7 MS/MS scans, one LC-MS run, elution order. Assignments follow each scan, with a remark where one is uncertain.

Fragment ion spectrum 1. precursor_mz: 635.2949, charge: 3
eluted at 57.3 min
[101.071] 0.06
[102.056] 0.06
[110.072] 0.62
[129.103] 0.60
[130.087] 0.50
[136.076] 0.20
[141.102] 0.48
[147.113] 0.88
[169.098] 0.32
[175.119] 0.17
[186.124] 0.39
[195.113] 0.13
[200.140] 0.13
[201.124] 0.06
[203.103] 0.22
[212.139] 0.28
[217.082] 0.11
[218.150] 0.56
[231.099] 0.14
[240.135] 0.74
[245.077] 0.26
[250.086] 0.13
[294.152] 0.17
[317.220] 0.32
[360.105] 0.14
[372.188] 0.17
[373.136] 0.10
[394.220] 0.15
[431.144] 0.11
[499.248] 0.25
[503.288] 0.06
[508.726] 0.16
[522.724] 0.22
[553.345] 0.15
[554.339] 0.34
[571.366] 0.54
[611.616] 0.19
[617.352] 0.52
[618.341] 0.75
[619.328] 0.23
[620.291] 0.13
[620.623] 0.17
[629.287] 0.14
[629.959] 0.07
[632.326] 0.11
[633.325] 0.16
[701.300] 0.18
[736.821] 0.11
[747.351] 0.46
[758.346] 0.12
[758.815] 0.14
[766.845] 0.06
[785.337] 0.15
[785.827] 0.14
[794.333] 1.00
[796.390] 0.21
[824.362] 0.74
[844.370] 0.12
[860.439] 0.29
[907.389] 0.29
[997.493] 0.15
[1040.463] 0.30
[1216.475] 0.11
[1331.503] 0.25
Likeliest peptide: AK[+57.0215]DEQYDHLDEADVAK (confidence 60%); else [+57.0215]-AKDEQYDHLDEADVAK (confidence 10%)
Localization is not certain.
Fragment assignments (best match): 101.071 = immonium Q, 102.056 = immonium E, 110.072 = immonium H, 129.103 = y1-H2O, 130.087 = y1-NH3, 136.076 = immonium Y, 147.113 = y1, 200.140 = y2-H2O, 201.124 = y2-NH3, 217.082 = internal DE-CO, 218.150 = y2, 240.135 = b2-NH3, 245.077 = internal DE, 317.220 = y3, 372.188 = b3, 373.136 = internal DEQ, 431.144 = internal DEAD, 499.248 = y9++, 503.288 = y5, 522.724 = b8++, 611.616 = y15+++, 629.287 = b5, 632.326 = y6, 701.300 = b11++, 736.821 = b12++, 747.351 = y7, 758.346 = y13-NH3++, 766.845 = y13++, 785.337 = b13-H2O++, 785.827 = b13-NH3++, 794.333 = b13++, 824.362 = y14++, 860.439 = y8, 907.389 = b7, 997.493 = y9

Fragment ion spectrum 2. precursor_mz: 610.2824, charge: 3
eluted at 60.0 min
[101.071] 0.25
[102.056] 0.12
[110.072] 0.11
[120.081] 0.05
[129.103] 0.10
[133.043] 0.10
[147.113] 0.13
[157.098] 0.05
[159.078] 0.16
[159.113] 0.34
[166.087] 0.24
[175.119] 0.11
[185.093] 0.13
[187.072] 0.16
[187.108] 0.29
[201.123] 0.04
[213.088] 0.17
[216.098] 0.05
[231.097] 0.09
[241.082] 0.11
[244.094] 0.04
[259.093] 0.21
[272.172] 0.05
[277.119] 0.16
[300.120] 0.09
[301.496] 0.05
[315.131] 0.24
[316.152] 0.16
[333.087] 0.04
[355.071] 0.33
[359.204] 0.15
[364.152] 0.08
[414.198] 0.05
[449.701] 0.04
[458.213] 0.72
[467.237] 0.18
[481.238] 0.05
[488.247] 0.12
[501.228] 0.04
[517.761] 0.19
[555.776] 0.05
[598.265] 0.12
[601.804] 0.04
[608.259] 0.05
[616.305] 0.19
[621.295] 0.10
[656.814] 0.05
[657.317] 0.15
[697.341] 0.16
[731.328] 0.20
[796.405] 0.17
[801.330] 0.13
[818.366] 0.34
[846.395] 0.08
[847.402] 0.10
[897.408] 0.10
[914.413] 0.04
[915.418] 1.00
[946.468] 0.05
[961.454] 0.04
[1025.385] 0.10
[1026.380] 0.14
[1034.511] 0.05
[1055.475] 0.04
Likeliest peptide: GEQVSQN[+0.9840]GLPSDQESPR (confidence 90%); else GEQVSQ[+0.9840]NGLPSDQESPR (confidence 5%)
Localization is not certain.
Fragment assignments (best match): 101.071 = immonium Q, 102.056 = immonium E, 157.098 = internal PS-CO, 159.078 = a2, 159.113 = internal VS-CO, 175.119 = y1, 185.093 = internal PS, 187.072 = b2, 187.108 = internal VS, 216.098 = internal SQ, 244.094 = internal QN[+0.9840], 272.172 = y2, 300.120 = internal PSD, 315.131 = b3, 359.204 = y3, 414.198 = b4, 449.701 = y8-NH3++, 458.213 = y8++, 488.247 = y4, 501.228 = b5, 616.305 = y5, 731.328 = y6, 801.330 = b8, 818.366 = y7, 914.413 = b9, 915.418 = y8

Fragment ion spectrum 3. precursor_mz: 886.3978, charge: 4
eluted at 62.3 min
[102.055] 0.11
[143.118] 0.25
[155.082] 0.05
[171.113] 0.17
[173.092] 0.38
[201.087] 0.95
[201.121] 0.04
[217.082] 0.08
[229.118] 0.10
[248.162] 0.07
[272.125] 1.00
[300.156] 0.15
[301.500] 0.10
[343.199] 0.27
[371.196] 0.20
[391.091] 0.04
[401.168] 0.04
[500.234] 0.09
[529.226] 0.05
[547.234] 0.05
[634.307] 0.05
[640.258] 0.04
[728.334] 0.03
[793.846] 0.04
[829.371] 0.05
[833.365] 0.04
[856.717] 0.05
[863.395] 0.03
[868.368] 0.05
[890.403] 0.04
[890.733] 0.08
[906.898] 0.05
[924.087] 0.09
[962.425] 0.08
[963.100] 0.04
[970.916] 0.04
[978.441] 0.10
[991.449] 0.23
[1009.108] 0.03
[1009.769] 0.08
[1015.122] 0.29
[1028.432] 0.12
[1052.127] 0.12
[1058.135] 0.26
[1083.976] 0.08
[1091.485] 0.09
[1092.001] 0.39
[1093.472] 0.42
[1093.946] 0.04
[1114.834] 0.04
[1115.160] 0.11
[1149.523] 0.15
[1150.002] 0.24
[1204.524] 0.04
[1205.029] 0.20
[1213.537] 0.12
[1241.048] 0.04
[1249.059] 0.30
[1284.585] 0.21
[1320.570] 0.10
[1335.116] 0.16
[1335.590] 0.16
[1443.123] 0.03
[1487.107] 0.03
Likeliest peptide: AEAVEASDTTAAQDPEK[+57.0215]NAHENIDTQDEQETK (confidence 60%); else AEAVEASDTTAAQDPE[+57.0215]KNAHENIDTQDEQETK (confidence 5%)
Localization is not certain.
Fragment assignments (best match): 102.055 = immonium E, 143.118 = internal AV-CO, 171.113 = internal AV, 173.092 = a2, 201.087 = b2, 217.082 = internal DT, 229.118 = internal VE, 248.162 = y2, 272.125 = b3, 300.156 = internal EAV, 343.199 = a4, 371.196 = b4, 500.234 = b5, 547.234 = y9++, 634.307 = y5, 728.334 = y18+++, 793.846 = y13++, 829.371 = y14++, 856.717 = y22+++, 890.403 = y23+++, 890.733 = y23+++ isotope, 924.087 = y24+++, 962.425 = y25+++, 978.441 = y8, 991.449 = y26+++, 1015.122 = y27+++, 1058.135 = y28+++, 1092.001 = y18++, 1093.472 = y9, 1114.834 = y30+++, 1115.160 = y30+++ isotope, 1149.523 = y19++, 1204.524 = y20-H2O++, 1205.029 = y20-NH3++, 1213.537 = y20++, 1249.059 = y21++, 1284.585 = y22++, 1320.570 = y11, 1335.116 = y23++, 1443.123 = y25++

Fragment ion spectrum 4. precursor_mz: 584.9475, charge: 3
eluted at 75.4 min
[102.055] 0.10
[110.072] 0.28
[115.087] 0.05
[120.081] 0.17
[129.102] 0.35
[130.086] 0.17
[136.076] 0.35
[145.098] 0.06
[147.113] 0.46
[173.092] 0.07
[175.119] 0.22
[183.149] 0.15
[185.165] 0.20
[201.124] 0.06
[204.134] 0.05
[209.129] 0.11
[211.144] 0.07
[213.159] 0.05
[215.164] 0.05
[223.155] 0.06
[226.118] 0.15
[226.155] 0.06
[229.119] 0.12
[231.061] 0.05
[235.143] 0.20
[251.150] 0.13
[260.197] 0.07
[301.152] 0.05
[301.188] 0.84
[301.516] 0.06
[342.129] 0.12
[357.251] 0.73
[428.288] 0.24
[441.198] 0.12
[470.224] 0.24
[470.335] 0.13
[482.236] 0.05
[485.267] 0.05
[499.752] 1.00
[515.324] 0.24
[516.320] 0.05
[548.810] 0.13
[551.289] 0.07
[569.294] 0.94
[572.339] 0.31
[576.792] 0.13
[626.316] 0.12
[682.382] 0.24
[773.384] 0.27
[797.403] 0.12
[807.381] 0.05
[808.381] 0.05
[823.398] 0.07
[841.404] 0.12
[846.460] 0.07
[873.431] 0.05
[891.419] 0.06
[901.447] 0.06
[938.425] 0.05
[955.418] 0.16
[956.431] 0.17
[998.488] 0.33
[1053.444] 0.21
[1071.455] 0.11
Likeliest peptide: KPDEVLDDD[-18.0106]DGGSAPLK (confidence 40%); else KPDEVLDDDD[-18.0106]GGSAPLK (confidence 40%)
Localization is not certain.
Fragment assignments (best match): 102.055 = immonium E, 129.102 = y1-H2O, 130.086 = y1-NH3, 147.113 = y1, 183.149 = internal PL-CO, 185.165 = internal VL-CO, 201.124 = internal EV-CO, 209.129 = b2-NH3, 211.144 = internal PL, 213.159 = internal VL, 226.155 = b2, 229.119 = internal EV, 231.061 = internal DD, 260.197 = y2, 342.129 = internal PDE, 357.251 = y3, 428.288 = y4, 441.198 = internal PDEV, 470.224 = b4, 515.324 = y5, 551.289 = b5-H2O, 569.294 = b5, 572.339 = y6, 682.382 = b6, 797.403 = b7, 823.398 = y9-H2O, 841.404 = y9, 938.425 = y10-H2O, 956.431 = y10, 1053.444 = y11-H2O, 1071.455 = y11

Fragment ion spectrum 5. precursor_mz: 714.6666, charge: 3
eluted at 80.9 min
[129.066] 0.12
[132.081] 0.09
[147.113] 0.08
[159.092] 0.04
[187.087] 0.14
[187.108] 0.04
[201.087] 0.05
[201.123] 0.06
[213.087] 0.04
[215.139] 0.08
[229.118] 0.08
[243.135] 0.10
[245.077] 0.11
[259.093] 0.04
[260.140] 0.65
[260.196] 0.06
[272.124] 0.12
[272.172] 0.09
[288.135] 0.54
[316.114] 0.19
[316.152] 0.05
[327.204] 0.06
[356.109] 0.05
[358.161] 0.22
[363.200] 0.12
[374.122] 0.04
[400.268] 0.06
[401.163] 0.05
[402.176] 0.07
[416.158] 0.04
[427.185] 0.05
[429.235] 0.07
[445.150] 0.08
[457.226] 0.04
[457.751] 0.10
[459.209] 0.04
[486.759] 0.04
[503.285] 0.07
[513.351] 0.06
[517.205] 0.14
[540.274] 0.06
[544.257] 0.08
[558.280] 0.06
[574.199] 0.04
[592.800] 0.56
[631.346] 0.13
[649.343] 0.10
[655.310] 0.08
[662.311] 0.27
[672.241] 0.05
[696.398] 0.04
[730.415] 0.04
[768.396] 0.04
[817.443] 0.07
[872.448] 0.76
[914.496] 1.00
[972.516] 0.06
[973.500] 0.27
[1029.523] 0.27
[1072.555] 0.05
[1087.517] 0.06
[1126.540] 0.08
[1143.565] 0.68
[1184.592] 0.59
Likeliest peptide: GDVEEDE[+14.0157]AVPDSEQDIKPR (confidence 10%); else GDVEE[+14.0157]DEAVPDSEQDIKPR (confidence 10%); else GDVEED[+14.0157]EAVPDSEQDIKPR (confidence 10%)
Localization is not certain.
Fragment assignments (best match): 272.124 = b3, 272.172 = y2, 400.268 = y3, 401.163 = b4, 486.759 = y8++, 513.351 = y4, 592.800 = y10++, 972.516 = y8, 1184.592 = y10

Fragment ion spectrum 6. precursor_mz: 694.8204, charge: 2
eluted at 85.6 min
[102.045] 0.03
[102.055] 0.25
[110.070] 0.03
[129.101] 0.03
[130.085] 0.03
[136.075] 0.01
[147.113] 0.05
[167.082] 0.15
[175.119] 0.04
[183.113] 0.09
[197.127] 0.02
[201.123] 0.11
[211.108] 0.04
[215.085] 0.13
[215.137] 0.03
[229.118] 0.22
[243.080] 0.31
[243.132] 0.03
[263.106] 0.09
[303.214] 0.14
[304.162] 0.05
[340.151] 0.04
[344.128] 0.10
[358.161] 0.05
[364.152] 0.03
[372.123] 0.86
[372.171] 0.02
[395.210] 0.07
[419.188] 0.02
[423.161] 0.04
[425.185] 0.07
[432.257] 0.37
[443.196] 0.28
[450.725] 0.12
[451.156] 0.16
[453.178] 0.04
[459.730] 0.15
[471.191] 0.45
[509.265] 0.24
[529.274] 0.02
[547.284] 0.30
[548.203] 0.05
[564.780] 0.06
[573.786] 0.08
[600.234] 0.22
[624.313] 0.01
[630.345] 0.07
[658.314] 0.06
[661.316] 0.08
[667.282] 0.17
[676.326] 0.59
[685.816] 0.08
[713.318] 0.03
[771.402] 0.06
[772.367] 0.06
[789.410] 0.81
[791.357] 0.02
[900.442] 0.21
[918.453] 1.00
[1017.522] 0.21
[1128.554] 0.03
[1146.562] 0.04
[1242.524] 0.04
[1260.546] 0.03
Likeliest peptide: none found

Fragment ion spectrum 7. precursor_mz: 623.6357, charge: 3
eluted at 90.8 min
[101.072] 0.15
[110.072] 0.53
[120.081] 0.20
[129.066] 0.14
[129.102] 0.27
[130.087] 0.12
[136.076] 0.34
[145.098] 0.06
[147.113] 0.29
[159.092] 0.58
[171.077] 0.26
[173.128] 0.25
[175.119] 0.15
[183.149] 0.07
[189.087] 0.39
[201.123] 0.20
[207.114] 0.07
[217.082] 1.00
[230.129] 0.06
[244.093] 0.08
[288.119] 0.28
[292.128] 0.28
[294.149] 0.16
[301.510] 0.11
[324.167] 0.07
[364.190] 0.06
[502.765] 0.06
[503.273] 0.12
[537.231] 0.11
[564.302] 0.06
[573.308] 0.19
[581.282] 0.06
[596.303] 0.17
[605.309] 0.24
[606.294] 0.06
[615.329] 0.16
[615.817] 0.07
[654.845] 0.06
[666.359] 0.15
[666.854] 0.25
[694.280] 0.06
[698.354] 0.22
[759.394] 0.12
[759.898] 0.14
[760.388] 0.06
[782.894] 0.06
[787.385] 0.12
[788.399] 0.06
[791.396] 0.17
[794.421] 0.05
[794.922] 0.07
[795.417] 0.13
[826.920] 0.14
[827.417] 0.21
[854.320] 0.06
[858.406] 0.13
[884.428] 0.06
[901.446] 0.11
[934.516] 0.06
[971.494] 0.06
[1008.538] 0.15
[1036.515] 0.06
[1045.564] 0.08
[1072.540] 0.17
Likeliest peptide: TDAWSVHTIAHVNE[+14.0157]M[+15.9949]K (confidence 55%)
Fragment assignments: 110.072 = immonium H, 129.102 = y1-H2O, 130.087 = y1-NH3, 147.113 = y1, 159.092 = immonium W, 189.087 = a2, 217.082 = b2, 288.119 = b3, 294.149 = y2, 324.167 = internal SVH, 573.308 = y10-CH4SO++, 596.303 = y10-H2O++, 605.309 = y10++, 654.845 = y11++, 666.359 = y12-CH4SO++, 698.354 = y12++, 759.394 = y13-CH4SO++, 759.898 = y13-CH4SO++ isotope, 782.894 = y13-NH3++, 787.385 = y6, 791.396 = y13++, 794.421 = y7-CH4SO, 826.920 = y14++, 827.417 = y14++ isotope, 858.406 = y7, 884.428 = y15++, 971.494 = y8, 1072.540 = y9

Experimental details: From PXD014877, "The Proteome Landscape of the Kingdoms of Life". Peptides were generated by digestion with trypsin. These are HCD spectra acquired on Q Exactive.